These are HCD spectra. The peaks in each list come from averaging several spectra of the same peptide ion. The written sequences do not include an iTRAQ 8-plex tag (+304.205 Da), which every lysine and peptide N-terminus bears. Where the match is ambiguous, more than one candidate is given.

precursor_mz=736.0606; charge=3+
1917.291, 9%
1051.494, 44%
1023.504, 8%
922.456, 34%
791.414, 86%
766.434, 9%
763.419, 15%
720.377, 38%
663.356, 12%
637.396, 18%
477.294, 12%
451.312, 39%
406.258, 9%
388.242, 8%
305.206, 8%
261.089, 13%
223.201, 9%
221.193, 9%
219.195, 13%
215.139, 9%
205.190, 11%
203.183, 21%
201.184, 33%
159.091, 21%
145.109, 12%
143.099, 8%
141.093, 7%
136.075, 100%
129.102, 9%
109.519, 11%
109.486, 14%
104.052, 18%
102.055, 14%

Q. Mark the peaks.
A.
* 451.31 = y1
* 637.40 = y2
* 766.43 = y3
* 406.26 = b1
* 477.29 = b2
* 663.36 = b4
* 720.38 = b5
* 791.41 = b6
* 922.46 = b7
* 1051.49 = b8
* 763.42 = a6
* 1023.50 = a8
* 261.09 = internal ME
* 102.06 = E immonium
* 104.05 = M immonium
* 136.08 = Y immonium
* 159.09 = W immonium
* 305.21 = cleaved tag

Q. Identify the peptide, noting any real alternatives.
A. TAGEGAMEYLIEWK [99%]

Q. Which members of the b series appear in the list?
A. b1, b2, b4, b5, b6, b7 and b8.

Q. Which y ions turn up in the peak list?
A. y1, y2 and y3.

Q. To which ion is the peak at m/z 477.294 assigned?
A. The peak at m/z 477.294 comes from b2, that is, the first 2 residues (TA), charge 1+.

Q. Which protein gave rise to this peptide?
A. Signal recognition particle 43 kDa protein, chloroplastic (CAO, O22265), residues 94 to 107.